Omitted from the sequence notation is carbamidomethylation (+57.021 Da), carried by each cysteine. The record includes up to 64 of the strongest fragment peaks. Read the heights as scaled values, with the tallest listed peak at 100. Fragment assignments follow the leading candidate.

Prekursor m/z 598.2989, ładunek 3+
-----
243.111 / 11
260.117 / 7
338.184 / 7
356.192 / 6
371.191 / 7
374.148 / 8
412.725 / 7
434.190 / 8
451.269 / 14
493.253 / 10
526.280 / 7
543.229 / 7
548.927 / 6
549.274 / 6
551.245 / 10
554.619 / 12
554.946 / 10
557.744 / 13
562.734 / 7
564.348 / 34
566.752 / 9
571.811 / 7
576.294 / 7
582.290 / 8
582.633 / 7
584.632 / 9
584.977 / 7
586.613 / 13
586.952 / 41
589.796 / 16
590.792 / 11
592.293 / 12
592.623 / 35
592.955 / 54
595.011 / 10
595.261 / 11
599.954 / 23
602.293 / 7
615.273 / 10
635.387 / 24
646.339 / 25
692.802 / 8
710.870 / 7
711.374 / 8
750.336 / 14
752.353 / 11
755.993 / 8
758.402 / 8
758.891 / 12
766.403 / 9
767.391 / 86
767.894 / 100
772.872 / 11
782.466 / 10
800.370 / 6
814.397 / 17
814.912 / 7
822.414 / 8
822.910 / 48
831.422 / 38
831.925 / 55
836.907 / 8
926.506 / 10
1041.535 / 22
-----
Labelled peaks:
338.184  y2
451.269  y3
564.348  y4
635.387  y5
782.466  y6
926.506  y8
1041.535  y9
589.796  y10²⁺
646.339  y11²⁺
767.391  y13²⁺
831.422  y14²⁺
554.619  y14³⁺
374.148  b3
752.353  b6
434.190  b7²⁺
615.273  b11²⁺
758.402  y13-H2O²⁺
758.891  y13-NH3²⁺
822.414  y14-H2O²⁺
822.910  y14-NH3²⁺
592.293  precursor-H2O³⁺
592.623  precursor-NH3³⁺
356.192  int. NQL
493.253  int. NQLH
592.955  precursor-NH3³⁺ iso1
767.894  y13²⁺ iso1
831.925  y14²⁺ iso1
Likeliest peptide: MQNQLHN(deam)GSFAILYR
How sure: almost certain
Modified residues: deamidation on N7
Monoisotopic mass: 1791.8726 Da
Mass error: +1.2 ppm
Backbone bonds with an ion: 12 of 14
Precursor neutral mass: 1791.875 Da

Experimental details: Organism: Flavobacterium sp. F52. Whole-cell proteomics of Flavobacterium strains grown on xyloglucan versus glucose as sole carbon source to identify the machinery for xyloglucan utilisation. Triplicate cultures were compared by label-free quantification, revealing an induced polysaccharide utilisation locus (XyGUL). The proteins had been digested by trypsin. Acquisition instrument: Orbitrap Fusion.